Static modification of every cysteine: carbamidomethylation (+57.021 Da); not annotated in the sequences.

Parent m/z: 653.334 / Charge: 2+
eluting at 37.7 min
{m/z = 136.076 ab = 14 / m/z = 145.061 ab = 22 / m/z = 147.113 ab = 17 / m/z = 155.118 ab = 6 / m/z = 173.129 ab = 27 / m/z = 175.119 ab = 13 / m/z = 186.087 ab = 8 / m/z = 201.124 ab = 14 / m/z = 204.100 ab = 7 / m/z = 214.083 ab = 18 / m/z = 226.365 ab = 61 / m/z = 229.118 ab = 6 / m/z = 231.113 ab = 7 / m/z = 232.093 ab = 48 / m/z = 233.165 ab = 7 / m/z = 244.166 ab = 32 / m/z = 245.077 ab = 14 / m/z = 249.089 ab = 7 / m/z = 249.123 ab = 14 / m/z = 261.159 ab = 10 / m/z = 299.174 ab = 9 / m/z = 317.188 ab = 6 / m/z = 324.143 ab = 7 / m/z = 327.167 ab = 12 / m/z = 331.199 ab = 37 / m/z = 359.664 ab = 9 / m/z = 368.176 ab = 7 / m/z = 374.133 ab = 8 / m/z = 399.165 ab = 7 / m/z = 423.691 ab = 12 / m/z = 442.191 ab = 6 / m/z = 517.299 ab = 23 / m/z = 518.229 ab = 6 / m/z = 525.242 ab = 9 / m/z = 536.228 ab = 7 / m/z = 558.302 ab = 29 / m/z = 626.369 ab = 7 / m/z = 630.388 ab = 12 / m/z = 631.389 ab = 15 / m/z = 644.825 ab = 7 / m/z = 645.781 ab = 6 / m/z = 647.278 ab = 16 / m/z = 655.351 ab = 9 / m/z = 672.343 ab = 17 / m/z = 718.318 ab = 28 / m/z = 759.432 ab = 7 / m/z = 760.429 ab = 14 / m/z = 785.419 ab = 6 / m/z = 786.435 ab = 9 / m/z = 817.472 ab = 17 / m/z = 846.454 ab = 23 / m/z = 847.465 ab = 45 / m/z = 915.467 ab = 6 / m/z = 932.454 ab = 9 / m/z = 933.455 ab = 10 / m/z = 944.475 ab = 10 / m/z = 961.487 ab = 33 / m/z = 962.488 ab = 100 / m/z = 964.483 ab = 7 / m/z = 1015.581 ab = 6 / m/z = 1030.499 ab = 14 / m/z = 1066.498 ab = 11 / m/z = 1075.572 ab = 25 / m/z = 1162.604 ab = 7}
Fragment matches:
147.113,y1
244.166,y2
331.199,y3
517.299,y5
630.388,y6
759.432,y7
846.454,y8
961.487,y9
145.061,b2
232.093,b3
214.083,b3-H2O
327.167,b4-H2O
442.191,b5-H2O
204.100,a3
644.825,p-NH3^2
Potential peptides: {"SGSLDSELSVSPK": "fairly high, 90%"}
PTMs: none; Theoretical neutral mass: 1304.6460 Da; Explained intensity: 30%; Cleavages seen: 10 of 12; Organism: Homo sapiens

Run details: Species: Homo sapiens. Digestion protease: trypsin. Instrument = Orbitrap Exploris 480; fragmentation = HCD.